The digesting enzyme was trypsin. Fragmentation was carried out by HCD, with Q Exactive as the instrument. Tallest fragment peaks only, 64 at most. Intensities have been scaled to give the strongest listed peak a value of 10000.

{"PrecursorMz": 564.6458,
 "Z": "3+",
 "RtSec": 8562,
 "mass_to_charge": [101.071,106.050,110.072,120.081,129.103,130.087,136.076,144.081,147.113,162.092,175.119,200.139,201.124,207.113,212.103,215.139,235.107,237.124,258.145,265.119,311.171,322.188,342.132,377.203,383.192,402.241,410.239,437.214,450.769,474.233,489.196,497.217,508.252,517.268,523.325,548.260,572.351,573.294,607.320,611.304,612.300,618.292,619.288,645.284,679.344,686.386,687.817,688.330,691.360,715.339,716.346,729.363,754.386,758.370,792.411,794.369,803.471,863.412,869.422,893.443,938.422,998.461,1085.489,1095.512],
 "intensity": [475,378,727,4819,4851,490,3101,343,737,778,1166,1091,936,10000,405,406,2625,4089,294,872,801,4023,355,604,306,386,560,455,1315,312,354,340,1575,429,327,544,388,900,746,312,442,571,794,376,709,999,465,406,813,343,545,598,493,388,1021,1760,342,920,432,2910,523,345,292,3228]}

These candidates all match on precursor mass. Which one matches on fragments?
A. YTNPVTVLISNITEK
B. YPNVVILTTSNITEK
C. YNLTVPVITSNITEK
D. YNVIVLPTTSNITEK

Option B: YPNVVILTTSNITEK. b and y ion matches: 4 for A, 8 for B, 4 for C and 5 for D.

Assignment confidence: 99%
Labelled peaks: [(147.113, "y1"), (377.203, "y3"), (691.360, "y6"), (792.411, "y7"), (893.443, "y8"), (474.233, "b4"), (573.294, "b5"), (686.386, "b6"), (129.103, "y1-18"), (130.087, "y1-17"), (258.145, "y2-18"), (136.076, "imm. Y")]